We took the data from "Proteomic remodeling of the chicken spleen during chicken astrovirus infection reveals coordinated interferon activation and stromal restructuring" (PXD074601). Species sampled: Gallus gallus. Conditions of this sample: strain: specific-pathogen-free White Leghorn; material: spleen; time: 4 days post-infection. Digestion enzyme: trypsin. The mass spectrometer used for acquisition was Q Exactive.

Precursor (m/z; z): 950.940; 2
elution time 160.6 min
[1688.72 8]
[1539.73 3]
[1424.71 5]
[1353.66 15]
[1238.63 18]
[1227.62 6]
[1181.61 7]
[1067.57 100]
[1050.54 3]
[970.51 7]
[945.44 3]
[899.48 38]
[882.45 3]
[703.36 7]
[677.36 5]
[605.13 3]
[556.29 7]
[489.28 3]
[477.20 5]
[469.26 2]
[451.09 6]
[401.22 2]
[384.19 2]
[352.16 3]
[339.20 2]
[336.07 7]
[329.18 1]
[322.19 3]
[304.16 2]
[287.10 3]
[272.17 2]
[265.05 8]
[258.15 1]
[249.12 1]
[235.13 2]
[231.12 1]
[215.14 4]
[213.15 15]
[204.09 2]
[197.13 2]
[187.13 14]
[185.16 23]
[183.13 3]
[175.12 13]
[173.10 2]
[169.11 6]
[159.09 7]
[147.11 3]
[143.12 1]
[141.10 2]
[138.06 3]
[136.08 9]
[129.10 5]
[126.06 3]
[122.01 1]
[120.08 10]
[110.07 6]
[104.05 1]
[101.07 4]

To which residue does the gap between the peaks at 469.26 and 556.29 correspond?
That is a gap of 87.03, so it matches serine (S) (residue mass 87.03).

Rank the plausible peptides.
LVC[Methylthio]DADGNPAPVFSFFR (0.99)

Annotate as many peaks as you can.
175.12,y(1) +R
322.19,y(2) +F
469.26,y(3) +F
556.29,y(4) +S
703.36,y(5) +F
899.48,y(7) +PV
970.51,y(8) +A
1067.57,y(9) +P
1181.61,y(10) +N
1238.63,y(11) +G
1353.66,y(12) +D
1424.71,y(13) +A
1539.73,y(14) +D
1688.72,y(15) +C[Methylthio]
882.45,y(7)-17
1050.54,y(9)-17
197.13,PV internal
287.10,DGN internal
336.07,C[Methylthio]DA internal
451.09,C[Methylthio]DAD internal
120.08,immonium F